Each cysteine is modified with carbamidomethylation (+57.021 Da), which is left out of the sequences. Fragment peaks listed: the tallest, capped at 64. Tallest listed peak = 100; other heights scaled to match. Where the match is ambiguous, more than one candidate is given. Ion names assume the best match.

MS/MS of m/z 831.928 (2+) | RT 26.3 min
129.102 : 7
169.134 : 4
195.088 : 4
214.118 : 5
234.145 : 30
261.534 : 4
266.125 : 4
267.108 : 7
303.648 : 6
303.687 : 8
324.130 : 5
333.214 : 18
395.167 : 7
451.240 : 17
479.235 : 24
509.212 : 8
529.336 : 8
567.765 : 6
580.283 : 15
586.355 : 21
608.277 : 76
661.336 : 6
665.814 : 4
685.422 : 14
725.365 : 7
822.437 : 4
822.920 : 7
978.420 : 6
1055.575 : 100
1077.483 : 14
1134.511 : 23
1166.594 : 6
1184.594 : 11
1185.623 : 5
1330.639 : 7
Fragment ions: [(129.102, "y1-18"), (195.088, "internal-GH"), (214.118, "b2"), (234.145, "y2"), (266.125, "internal-AGH"), (267.108, "internal-HE"), (324.130, "internal-GHE"), (333.214, "y3"), (395.167, "internal-AGHE"), (451.240, "a5"), (479.235, "b5"), (529.336, "y5"), (567.765, "b12^2+"), (580.283, "a6"), (586.355, "y6"), (608.277, "b6"), (661.336, "y13^2+"), (665.814, "b14^2+"), (685.422, "y7"), (725.365, "y15^2+"), (822.920, "precursor-18^2+"), (978.420, "b10"), (1055.575, "y11"), (1077.483, "b11"), (1134.511, "b12"), (1166.594, "y12-18"), (1184.594, "y12"), (1330.639, "b14")]
Rank 1: VNAGHEPGTDVGPVVSK
Confidence: near certain, 99%
Alternative assignments: n/a
Modified residues: none | Molecular formula: C71H115N21O25 | Share of listed intensity explained: 92% | Cleavages seen: 9 of 16 | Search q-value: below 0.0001 | Observed mass: 1661.841 Da | Residues the ladder does not order: V1-N2, A3-G4, P7-D10, P13-V14, S16-K17

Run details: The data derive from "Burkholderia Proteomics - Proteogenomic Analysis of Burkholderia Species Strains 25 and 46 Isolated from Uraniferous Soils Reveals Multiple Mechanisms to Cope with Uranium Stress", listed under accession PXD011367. The sample under study is from Burkholderia sp. H5.7(2011). Sample conditions: strain: SRS-46; genome: SAMN08567954; material: cells; treatment: uranyl nitrate; dose: 1000 µM uranium; time: 1 day; medium: 4 M medium with 0.04% yeast extract. Protease used: trypsin. Mass spectrometer used: Q Exactive.